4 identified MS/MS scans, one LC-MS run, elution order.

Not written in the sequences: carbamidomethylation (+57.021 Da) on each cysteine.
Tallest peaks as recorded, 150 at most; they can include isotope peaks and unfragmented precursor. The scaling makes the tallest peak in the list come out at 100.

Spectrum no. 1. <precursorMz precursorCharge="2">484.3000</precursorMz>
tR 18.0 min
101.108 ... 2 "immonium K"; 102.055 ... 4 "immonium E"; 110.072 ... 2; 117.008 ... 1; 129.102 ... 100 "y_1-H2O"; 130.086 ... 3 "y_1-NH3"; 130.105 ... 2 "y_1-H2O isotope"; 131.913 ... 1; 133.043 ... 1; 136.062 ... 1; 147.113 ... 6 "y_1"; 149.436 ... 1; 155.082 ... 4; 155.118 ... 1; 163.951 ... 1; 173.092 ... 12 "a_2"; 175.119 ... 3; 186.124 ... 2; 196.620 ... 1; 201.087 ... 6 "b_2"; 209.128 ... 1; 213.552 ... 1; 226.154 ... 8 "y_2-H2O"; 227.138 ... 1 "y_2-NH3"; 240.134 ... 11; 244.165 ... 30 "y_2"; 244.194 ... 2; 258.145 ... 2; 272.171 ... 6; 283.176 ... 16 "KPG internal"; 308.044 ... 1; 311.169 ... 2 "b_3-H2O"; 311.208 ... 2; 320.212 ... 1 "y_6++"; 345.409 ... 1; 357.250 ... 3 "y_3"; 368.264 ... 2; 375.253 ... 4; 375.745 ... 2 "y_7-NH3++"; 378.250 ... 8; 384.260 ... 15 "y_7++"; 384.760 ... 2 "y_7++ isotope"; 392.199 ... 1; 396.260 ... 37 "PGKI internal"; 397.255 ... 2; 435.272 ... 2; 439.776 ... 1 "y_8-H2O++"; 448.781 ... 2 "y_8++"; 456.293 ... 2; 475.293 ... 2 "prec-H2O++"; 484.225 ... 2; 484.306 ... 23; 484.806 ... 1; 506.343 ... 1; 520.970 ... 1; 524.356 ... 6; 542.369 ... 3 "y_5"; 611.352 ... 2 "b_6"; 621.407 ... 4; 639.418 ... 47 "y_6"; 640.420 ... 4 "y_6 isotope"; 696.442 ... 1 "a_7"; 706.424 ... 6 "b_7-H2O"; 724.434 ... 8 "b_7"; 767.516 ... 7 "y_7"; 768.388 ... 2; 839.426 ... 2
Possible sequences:
1. AEKPGKIPK: confident
Modifications: none | Chemical formula: C44H78N12O12 | Error: -0.8 ppm | Explained intensity: 76% | Protein match: Triadin (Trdn, E9Q9K5) | Observed mass: 966.585 Da

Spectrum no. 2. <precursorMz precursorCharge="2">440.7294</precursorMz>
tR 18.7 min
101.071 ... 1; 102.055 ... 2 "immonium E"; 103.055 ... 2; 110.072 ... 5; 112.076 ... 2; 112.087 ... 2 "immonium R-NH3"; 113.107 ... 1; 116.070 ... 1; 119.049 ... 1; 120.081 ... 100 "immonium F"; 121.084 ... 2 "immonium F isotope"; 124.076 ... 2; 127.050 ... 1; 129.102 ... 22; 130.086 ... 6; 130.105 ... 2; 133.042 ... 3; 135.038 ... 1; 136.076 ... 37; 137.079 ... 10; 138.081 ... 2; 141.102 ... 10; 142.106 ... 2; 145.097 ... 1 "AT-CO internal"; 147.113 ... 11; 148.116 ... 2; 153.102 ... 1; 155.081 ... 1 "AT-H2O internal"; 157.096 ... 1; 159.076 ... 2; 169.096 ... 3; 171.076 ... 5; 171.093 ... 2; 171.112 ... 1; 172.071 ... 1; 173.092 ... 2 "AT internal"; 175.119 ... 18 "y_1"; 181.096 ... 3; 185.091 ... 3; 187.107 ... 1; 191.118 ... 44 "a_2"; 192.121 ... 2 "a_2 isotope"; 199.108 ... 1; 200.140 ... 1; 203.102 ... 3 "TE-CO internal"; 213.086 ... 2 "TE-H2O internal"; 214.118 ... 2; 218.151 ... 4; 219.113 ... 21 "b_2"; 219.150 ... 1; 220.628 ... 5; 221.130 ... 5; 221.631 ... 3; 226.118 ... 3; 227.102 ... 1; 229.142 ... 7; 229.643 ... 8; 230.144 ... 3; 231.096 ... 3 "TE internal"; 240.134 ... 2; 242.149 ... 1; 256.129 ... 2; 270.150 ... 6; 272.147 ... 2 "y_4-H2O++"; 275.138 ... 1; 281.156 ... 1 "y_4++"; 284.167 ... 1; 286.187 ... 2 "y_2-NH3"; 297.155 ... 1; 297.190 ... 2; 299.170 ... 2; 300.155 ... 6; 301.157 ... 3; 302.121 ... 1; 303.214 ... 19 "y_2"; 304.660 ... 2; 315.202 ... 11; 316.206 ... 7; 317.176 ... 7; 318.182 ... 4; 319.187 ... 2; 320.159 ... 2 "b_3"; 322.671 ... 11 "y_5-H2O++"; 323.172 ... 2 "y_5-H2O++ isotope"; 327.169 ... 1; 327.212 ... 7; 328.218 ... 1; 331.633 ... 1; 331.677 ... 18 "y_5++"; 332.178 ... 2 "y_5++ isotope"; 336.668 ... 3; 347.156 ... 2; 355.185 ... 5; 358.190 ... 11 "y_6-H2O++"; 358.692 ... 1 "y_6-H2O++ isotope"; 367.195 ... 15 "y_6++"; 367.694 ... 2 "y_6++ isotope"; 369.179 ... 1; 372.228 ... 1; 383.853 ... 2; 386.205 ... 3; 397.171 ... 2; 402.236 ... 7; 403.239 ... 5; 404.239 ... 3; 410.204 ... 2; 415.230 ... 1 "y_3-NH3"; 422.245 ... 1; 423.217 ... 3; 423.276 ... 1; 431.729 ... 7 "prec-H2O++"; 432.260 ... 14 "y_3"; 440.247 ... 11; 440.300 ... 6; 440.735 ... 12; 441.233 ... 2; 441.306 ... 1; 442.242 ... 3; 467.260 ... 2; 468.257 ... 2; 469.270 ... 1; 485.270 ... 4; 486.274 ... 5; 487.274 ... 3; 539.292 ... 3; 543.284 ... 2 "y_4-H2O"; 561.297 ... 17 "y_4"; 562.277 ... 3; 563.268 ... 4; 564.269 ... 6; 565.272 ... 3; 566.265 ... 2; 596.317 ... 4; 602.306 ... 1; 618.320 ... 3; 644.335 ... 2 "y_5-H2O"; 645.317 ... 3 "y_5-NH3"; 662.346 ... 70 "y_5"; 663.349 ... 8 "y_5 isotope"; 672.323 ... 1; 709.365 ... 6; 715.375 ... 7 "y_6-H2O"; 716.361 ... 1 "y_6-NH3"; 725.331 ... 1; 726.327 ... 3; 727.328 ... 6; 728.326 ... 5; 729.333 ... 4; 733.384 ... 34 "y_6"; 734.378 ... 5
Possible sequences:
1. FATEEKR: confident
Modifications: none | Chemical formula: C38H61N11O13 | Error: -0.9 ppm | Explained intensity: 52% | Protein match: Titin (Ttn, A2ASS6) | Observed mass: 879.444 Da

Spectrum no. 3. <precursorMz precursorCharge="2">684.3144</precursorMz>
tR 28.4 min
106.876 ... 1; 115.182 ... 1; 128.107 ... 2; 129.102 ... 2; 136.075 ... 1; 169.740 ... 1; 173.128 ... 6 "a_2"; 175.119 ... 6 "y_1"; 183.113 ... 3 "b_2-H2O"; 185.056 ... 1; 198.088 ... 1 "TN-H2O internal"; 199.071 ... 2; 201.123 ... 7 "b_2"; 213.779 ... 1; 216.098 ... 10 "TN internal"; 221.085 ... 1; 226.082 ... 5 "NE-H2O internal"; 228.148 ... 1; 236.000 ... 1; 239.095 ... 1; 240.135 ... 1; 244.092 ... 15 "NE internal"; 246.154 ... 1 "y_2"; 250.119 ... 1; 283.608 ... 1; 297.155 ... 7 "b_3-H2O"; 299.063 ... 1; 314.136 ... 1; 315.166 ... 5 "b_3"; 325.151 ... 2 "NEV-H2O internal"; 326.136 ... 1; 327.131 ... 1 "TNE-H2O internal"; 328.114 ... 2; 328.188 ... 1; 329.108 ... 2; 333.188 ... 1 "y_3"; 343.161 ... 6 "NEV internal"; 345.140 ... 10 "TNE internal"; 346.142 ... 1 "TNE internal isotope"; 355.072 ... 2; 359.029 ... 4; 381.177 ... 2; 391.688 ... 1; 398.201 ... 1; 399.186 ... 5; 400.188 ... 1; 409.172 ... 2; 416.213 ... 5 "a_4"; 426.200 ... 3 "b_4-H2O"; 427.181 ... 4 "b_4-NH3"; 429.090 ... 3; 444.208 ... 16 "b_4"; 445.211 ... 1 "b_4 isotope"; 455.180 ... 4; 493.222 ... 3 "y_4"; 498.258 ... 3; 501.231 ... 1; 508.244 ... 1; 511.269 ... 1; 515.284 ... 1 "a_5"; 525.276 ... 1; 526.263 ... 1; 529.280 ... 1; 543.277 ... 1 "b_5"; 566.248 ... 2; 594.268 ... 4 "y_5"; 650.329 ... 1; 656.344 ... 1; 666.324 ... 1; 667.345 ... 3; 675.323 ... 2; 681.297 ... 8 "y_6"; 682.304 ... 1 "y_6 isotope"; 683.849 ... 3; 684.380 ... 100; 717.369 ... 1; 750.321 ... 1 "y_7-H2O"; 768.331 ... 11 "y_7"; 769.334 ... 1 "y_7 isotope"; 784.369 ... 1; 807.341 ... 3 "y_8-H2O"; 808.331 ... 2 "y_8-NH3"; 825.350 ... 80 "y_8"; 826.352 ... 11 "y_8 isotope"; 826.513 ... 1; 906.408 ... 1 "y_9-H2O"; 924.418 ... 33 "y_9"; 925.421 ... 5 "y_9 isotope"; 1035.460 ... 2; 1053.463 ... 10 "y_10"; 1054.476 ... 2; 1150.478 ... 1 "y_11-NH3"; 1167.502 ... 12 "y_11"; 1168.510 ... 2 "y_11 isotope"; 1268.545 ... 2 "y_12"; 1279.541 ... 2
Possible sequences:
1. VTNEVGSSTCSAR: confident
Modifications: only the fixed ones | Chemical formula: C52H90N18O23S | Error: -0.3 ppm | Explained intensity: 64% | Protein match: Titin (Ttn, A2ASS6) | Observed mass: 1366.614 Da

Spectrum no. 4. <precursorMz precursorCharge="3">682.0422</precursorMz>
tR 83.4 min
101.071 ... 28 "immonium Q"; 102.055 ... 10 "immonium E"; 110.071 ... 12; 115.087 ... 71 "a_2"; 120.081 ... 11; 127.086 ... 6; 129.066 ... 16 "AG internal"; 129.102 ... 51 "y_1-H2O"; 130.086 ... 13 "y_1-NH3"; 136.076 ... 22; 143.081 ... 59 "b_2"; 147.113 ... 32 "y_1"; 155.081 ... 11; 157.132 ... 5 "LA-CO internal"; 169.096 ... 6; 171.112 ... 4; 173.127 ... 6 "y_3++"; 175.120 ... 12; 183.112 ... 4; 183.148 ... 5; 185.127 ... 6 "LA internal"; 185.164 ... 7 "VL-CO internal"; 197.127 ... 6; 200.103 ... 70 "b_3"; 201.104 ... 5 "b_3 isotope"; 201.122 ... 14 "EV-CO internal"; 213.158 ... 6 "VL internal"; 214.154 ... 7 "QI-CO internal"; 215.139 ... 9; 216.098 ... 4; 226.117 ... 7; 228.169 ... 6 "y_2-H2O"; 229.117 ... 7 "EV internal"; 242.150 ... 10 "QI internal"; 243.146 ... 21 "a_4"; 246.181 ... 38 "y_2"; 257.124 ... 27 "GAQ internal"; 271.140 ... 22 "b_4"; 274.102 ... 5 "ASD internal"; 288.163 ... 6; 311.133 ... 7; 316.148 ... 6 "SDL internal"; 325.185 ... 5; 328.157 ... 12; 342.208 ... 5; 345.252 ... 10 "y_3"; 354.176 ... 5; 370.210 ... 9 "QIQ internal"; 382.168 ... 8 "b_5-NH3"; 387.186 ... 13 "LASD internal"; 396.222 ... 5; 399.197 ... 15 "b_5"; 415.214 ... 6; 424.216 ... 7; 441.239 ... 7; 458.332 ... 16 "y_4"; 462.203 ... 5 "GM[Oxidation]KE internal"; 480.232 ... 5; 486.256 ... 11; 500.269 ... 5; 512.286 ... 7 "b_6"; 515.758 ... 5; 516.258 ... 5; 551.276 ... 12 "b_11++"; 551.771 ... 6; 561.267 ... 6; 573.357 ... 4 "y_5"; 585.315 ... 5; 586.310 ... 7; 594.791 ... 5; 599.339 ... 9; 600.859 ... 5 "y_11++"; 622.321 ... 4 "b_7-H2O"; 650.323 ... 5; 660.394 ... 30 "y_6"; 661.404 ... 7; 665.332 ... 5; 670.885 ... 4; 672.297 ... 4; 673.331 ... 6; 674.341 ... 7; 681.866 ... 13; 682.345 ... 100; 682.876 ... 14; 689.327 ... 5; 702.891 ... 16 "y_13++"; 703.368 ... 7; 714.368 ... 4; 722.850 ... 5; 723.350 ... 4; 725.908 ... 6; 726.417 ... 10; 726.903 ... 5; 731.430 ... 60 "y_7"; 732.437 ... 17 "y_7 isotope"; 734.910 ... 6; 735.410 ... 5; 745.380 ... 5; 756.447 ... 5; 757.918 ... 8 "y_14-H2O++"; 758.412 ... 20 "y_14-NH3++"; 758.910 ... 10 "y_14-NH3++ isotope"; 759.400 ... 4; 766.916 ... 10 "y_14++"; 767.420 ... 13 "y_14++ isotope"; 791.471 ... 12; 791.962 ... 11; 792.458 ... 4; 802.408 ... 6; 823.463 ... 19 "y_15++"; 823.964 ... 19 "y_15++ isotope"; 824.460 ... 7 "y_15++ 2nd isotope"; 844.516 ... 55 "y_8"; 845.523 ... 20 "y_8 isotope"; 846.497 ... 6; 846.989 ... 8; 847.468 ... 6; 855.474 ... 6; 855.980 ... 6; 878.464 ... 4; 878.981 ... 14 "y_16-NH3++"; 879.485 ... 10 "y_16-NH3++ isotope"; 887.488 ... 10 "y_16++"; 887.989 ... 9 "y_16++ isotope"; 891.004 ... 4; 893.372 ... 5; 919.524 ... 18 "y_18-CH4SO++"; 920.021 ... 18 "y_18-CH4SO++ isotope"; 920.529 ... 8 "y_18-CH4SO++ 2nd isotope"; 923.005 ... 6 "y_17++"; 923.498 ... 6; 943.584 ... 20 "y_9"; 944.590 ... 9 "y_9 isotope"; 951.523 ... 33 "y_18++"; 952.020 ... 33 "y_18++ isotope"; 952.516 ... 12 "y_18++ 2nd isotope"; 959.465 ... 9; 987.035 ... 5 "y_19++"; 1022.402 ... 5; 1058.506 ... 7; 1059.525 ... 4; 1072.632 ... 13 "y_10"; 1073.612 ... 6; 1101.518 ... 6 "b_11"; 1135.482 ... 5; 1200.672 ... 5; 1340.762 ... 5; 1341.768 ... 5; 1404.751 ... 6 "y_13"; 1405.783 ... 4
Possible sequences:
1. AAGAQIQGM[Oxidation]KEVLASDLVVK: confident
Modifications: oxidation on M9 | Chemical formula: C88H154N24O29S | Error: +0.7 ppm | Explained intensity: 65% | Observed mass: 2043.105 Da

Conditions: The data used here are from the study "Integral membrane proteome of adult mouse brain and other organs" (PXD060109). The sample analysed here came from Mus musculus. The sample: genotype: wild type; material: skeletal muscle; extract: integral membrane fraction (carbonate-extracted); time: adult. The digestion used trypsin.